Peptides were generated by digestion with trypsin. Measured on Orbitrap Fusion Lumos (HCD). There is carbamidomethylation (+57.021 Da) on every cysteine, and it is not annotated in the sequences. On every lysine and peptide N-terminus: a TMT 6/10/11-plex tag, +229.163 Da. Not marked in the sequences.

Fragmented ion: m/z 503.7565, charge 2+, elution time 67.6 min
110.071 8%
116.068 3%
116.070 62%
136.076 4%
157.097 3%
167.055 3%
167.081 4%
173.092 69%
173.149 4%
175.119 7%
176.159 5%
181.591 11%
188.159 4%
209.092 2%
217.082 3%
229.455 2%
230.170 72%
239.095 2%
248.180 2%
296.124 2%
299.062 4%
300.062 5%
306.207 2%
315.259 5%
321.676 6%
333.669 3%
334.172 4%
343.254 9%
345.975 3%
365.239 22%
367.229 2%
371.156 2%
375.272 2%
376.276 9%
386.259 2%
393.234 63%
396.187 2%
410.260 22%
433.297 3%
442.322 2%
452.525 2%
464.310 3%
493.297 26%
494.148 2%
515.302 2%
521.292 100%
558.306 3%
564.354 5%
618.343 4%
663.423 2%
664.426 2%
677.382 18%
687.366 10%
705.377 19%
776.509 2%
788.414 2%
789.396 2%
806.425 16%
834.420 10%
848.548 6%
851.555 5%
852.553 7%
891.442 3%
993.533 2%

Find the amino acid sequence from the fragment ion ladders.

For precursor m/z 503.7565 and charge 2+: neutral mass 1005.498 Da.

Series: b; read from: N-terminus; start: a proton (1.007):
b1 393.234: +392.227 = Y with the terminal +229.16
b2 521.292: +128.058 = Q
b3 618.343: +97.051 = P
b4 705.377: +87.034 = S
b5 834.420: +129.043 = E
b6 891.442: +57.022 = G
Last b -> MH+ - H2O (whole peptide): 97.05 = P

The peptide that matches is YQPSEGP, with a calculated mass of 1005.497 Da.

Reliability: 99%
What each peak is: 116.07: y1 | 173.09: y2 | 393.23: b1 | 521.29: b2 | 618.34: b3 | 705.38: b4 | 834.42: b5 | 891.44: b6 | 371.16: y4-H2O | 687.37: b4-H2O | 365.24: a1 | 493.30: a2 | 677.38: a4 | 806.43: a5 | 217.08: int. SE | 136.08: Imm-Y | 230.17: intact tag